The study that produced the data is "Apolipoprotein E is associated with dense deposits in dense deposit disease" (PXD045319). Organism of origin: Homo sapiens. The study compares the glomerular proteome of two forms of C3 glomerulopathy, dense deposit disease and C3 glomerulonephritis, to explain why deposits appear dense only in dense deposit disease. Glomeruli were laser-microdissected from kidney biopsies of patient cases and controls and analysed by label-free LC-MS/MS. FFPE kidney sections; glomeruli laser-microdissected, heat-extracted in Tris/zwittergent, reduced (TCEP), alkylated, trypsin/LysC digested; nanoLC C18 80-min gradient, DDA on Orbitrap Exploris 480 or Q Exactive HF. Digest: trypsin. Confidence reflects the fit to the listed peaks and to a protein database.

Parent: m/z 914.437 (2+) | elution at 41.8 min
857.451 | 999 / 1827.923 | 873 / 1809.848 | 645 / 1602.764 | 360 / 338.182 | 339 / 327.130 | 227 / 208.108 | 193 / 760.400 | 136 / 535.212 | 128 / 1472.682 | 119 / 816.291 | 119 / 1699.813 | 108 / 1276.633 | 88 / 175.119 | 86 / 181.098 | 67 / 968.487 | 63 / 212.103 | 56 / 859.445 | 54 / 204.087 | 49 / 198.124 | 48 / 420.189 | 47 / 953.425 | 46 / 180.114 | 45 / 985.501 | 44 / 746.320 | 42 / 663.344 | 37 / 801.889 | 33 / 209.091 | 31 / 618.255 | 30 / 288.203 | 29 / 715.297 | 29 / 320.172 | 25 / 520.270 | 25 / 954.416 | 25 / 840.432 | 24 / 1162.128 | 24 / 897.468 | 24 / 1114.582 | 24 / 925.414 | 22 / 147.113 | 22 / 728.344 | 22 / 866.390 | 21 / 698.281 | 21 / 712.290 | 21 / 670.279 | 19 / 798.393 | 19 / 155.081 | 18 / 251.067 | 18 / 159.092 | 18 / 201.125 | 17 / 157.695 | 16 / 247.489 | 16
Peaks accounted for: 175.119 y1, 338.182 y2, 663.344 y5, 760.400 y6, 857.451 y7, 985.501 y8, 1276.633 y10, 1602.764 y14, 801.889 y14^2+, 1699.813 y15, 715.297 b7, 320.172 y2-H2O, 840.432 y7-NH3, 968.487 y8-NH3, 208.108 b2-H2O, 209.091 b2-NH3, 420.189 b5-NH3, 535.212 b6-NH3, 698.281 b7-NH3, 953.425 b9-H2O, 1472.682 b14-H2O, 198.124 a2, 155.081 int PG, 212.103 int PGG, 327.130 int PGGD, 618.255 int PGGDYQ
Candidate peptides:
#1 QPPGGDYQQPPPLDYR [high, 99%]
Mods: none | Monoisotopic mass: 1826.8588 Da | Share of listed intensity explained: 59% | Organism: Homo sapiens | Neutral mass: 1826.859 Da